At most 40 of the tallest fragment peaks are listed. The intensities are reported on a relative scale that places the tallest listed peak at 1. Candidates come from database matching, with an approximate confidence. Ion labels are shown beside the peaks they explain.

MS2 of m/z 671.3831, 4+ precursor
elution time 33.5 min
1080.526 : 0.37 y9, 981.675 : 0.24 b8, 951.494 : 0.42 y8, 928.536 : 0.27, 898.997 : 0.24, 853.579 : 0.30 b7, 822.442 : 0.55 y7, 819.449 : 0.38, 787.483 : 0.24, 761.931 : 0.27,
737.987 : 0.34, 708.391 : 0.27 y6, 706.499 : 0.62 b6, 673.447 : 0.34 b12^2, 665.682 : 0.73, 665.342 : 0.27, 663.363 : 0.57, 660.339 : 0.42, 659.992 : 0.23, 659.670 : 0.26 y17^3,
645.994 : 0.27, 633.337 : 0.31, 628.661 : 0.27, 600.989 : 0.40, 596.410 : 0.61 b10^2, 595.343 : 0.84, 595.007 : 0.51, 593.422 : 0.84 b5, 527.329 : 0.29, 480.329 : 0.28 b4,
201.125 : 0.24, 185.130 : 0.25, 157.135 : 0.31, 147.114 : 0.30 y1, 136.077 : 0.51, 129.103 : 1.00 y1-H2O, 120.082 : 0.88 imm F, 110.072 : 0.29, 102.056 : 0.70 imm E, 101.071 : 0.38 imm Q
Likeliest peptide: RIPLLIFKPIPGQEEENATFLEK (firm, 99%)
Mods: none
Molecular formula: C125H200N30O35
Theoretical neutral mass: 2681.4792 Da
Error: +9.0 ppm
Explained intensity: 50%
Bond coverage: 12 of 22
Protein: Lactose synthase/undecaprenyldiphospho-muramoylpentapeptide beta-N-acetylglucosaminyltransferase (DEACI_0080, A0A8S0W1K8)
Location: 297-319
Taxon: Acididesulfobacillus acetoxydans
Residues the ladder does not order: R1-L4, P9-I10, P11-G12, Q13-E14, A18-E22

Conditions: Material from Acididesulfobacillus acetoxydans was analysed. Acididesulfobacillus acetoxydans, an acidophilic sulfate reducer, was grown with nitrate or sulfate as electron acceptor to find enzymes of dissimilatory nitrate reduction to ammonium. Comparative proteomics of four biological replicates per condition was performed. Protease used: trypsin. For these measurements the instrument was Orbitrap Exploris 480 and fragmentation was done by HCD.